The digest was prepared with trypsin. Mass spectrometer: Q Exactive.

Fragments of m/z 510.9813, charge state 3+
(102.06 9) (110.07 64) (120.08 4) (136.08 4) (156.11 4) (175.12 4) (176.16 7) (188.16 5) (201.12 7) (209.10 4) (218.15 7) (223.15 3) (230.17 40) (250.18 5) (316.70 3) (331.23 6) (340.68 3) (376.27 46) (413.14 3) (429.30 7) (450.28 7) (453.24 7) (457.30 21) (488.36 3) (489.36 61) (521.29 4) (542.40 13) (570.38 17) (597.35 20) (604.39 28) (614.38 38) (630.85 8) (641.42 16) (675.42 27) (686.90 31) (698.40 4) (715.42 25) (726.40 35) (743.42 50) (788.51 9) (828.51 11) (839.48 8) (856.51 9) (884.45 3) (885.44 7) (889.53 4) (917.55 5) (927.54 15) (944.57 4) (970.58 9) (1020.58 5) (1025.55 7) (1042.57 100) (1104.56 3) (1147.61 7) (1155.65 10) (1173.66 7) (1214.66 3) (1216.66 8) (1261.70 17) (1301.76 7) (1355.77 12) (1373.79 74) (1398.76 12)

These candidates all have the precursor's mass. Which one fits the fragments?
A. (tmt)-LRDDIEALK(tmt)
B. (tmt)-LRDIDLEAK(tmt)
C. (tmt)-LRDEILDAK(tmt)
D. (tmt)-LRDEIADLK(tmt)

Choice D ((tmt)-LRDEIADLK(tmt)). b and y ion matches: 7 for A, 5 for B, 9 for C and 13 for D.

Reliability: 99%
Matched peaks:
mz,ion
1042.57,b7
489.36,y2
743.42,b4
376.27,y1
230.17,whole tag
614.38,b3
726.40,b4-NH3
604.39,y3
675.42,y4
715.42,a4
597.35,b3-NH3
927.54,b6
828.51,a5
1155.65,b8
856.51,b5
788.51,y5
102.06,imm. E
839.48,b5-NH3
1025.55,b7-NH3
250.18,b2^2
917.55,y6